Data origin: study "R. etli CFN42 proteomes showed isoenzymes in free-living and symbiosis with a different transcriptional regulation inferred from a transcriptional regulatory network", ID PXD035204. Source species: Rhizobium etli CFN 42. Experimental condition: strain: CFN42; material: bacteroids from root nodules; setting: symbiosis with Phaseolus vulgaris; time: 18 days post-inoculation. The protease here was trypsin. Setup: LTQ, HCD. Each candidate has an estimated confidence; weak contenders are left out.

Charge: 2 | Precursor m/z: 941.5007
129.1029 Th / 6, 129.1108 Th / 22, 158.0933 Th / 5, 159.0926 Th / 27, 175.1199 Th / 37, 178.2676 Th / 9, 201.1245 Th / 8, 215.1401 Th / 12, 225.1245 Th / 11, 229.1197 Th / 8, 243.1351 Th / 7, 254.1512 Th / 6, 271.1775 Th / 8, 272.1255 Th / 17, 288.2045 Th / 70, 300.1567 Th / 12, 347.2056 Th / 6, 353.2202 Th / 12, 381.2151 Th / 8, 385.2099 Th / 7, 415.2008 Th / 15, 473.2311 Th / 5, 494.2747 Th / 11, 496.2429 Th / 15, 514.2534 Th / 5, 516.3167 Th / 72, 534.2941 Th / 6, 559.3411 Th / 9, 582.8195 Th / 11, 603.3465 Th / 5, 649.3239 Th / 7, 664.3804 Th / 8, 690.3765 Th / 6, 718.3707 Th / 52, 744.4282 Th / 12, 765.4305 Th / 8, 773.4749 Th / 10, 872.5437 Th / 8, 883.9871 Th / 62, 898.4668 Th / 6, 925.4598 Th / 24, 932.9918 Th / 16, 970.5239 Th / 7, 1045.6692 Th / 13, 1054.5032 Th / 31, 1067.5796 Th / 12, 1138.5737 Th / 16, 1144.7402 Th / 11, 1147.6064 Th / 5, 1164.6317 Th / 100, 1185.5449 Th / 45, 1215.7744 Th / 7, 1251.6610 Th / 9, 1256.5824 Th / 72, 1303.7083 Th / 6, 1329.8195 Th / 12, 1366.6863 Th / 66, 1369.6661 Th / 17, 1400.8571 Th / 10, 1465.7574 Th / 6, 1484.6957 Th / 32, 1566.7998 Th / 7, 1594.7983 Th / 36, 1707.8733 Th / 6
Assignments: 175.1199: y1+ +R, 288.2045: y2+ +I, 516.3167: y4+ +VE, 744.4282: y6+ +LD, 970.5239: y8+ +PE, 1067.5796: y9+ +P, 534.2941: y9++, 1164.6317: y10+ +P, 582.8195: y10++, 883.9871: y14++, 229.1197: b2+ +DL, 415.2008: b3+ +W, 718.3707: b5+ +FR, 1138.5737: b9+, 1251.6610: b10+ +L, 1366.6863: b11+ +D, 1465.7574: b12+ +V, 1594.7983: b13+ +E, 1707.8733: b14+ +I, 158.0933: y1-NH3+, 271.1775: y2-NH3+, 1147.6064: y10-NH3+, 1303.7083: y11-NH3+, 201.1245: a2+, 690.3765: a5+, 1566.7998: a13+, 932.9918: precursor-NH3++, 603.3465: internal LWFR, 649.3239: internal PPPELD, 159.0926: immonium W
Top hit: DLWFRPPPELDVEIR (confidence 0.99)
Chemical formula: C88H132N22O24
Theoretical neutral mass: 1880.9785 Da
Bond coverage: 12 of 14
Likely also present: ELGVDIAMEC(+57.02)TGIFTAR [z=2] - 243.1351: b2+, 300.1567: b3+, 347.2056: y3+, 494.2747: y4+, 514.2534: b5+, 664.3804: y6+, 765.4305: y7+, 925.4598: y8+, 1054.5032: y9+, 1185.5449: y10+, 1256.5824: y11+, 1369.6661: y12+, 1484.6957: y13+